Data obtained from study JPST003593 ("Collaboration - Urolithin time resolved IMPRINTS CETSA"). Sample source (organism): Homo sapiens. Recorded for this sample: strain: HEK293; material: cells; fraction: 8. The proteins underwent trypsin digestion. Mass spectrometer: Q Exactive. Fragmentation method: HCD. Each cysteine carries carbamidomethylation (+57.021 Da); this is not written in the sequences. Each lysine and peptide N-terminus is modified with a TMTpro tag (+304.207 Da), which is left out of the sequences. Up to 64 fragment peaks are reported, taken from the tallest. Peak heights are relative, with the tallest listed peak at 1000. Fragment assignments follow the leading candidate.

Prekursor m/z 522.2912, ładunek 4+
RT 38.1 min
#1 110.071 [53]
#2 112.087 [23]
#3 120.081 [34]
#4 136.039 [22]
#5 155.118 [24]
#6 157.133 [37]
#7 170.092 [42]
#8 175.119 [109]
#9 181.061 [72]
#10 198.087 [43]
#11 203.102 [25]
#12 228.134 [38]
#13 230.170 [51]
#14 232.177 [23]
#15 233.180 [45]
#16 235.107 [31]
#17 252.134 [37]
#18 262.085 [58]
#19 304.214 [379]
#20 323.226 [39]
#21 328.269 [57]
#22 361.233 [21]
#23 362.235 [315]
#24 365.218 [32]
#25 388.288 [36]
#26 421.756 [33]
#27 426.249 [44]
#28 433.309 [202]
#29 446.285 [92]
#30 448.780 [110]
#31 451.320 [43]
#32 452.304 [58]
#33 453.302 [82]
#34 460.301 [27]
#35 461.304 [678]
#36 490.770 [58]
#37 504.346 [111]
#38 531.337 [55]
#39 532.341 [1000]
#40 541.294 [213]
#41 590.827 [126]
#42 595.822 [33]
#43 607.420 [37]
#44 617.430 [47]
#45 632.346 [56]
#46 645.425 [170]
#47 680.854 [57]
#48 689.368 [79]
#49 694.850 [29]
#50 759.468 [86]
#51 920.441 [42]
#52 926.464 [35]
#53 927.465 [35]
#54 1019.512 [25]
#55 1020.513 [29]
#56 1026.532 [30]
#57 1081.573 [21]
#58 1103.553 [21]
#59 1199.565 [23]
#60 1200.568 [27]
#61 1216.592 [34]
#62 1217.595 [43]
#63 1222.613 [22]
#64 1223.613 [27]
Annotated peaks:
m/z 175.119: y1 +R
m/z 607.420: y2 +K
m/z 304.214: y2 2+
m/z 426.249: y4 2+ +ED
m/z 490.770: y5 2+ +E
m/z 1081.573: y6 +T
m/z 541.294: y6 2+
m/z 590.827: y7 2+ +V
m/z 362.235: b1 +G
m/z 461.304: b2 +V
m/z 532.341: b3 +A
m/z 645.425: b4 +I
m/z 759.468: b5 +N
m/z 433.309: a2
m/z 504.346: a3
m/z 617.430: a4
m/z 228.134: internal-IN
m/z 262.085: internal-NM[+15.9949]
m/z 112.087: imm R-NH3
Best match: GVAINM[+15.9949]VTEEDKR (0.99)
Modified residues: oxidation on M6
Molecular formula: C76[13C]14H154N20[15N]4O29S
Monoisotopic mass: 2085.1385 Da
Matched intensity: 67%
Cleavages seen: 11 of 12
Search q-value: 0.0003
Neutral mass: 2085.136 Da